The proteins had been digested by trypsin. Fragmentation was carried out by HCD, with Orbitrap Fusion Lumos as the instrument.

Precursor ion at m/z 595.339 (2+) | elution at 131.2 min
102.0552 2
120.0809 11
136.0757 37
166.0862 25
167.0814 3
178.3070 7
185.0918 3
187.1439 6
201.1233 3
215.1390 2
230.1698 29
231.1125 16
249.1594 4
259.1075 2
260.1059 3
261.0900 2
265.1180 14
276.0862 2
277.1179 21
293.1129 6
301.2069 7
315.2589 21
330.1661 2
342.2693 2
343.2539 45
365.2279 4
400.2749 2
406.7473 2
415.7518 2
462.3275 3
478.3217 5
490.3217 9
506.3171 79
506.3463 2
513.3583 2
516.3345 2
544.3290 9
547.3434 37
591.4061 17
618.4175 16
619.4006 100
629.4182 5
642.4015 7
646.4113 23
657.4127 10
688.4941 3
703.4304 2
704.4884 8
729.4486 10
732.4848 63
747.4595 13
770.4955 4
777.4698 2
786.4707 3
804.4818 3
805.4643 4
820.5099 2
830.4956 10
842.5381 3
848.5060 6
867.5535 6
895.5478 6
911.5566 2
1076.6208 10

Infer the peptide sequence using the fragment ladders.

The uncharged mass of the precursor at m/z 595.339 (2+) is 1188.663 Da.

b series, read from the N-terminus, starting from a proton (1.007):
b1 343.2539: +342.2466 = L/I with the terminal +229.16
b2 506.3171: +163.0632 = Y
b3 619.4006: +113.0835 = L/I
b4 732.4848: +113.0842 = L/I
b5 895.5478: +163.0630 = Y
Whole peptide (MH+, less water) minus the last b ion: 276.11 = possibly E + F (order not shown)

Putting the steps together: [TMT6plex]-LYLLY[276.11]. This is not a full sequence. L = Leu or Ile.

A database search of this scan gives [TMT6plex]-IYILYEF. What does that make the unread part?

276.11: EF, 276.111 by calculation
Peptide mass: 1188.663 Da (calculated).

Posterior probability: 95%
Labelled peaks:
immonium E	102.0552
immonium F	120.0809
immonium Y	136.0757
y1	166.0862
cleaved tag	230.1698
internal YE-CO	265.1180
y2-H2O	277.1179
internal YE	293.1129
a1	315.2589
b1	343.2539
a2	478.3217
b2	506.3171
a3	591.4061
b3	619.4006
a4	704.4884
b4	732.4848
a5	867.5535
b5	895.5478